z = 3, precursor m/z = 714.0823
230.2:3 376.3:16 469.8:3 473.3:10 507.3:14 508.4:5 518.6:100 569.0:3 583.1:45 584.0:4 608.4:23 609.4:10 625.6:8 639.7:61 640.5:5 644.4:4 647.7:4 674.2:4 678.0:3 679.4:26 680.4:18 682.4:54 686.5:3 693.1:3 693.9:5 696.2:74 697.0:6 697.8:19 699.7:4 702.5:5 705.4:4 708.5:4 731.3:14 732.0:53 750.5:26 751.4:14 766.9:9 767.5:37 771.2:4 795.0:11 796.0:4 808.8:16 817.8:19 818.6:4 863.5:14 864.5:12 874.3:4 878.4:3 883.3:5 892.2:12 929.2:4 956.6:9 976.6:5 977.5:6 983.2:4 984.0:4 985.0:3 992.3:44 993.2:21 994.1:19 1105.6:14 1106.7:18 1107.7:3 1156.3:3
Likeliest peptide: [+229.1629]-EFK[+229.1629]GDEILAATMK[+229.1629]
ID confidence: 0.99
Modified residues: a TMT 6/10/11-plex tag on the N-terminus, a TMT 6/10/11-plex tag on K3 and a TMT 6/10/11-plex tag on K13 | Molecular formula: C88[13C]12H165N18[15N]3O27S | Theoretical neutral mass: 2139.2218 Da | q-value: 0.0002 | Organism: Homo sapiens | Observed mass: 2139.225 Da | Residues whose order the peaks leave open: E1-D5
Assignments: y_1 376.3, y_2 507.3, y_2 13C 508.4, b_5++ 518.6, b_6++ 583.1, y_3 608.4, y_3 13C 609.4, y_10++ or b_7++ 639.7, y_4 679.4, b_8++ 696.2, b_9++ 731.3, y_5 750.5, y_5 13C 751.4, b_10++ 766.9, b_11++ or y_11++ 817.8, y_6 or b_3 863.5, y_7 976.6, y_8 1105.6

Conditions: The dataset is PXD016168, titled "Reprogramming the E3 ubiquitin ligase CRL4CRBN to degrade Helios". Taxonomy: Homo sapiens. Sample conditions: run type: fraction series; strain: Jurkat; material: cells; health: T-cell acute lymphoblastic leukemia cell line; time: 4 hours; tmt channels: vehicle (DMSO) x3, ALV1 1 µM, ALV2 1 µM; fraction: 5. Proteolysis: trypsin. Spectra were recorded on Orbitrap Fusion Lumos using CID fragmentation. Fragment masses are of low resolution, good to about 0.5 m/z.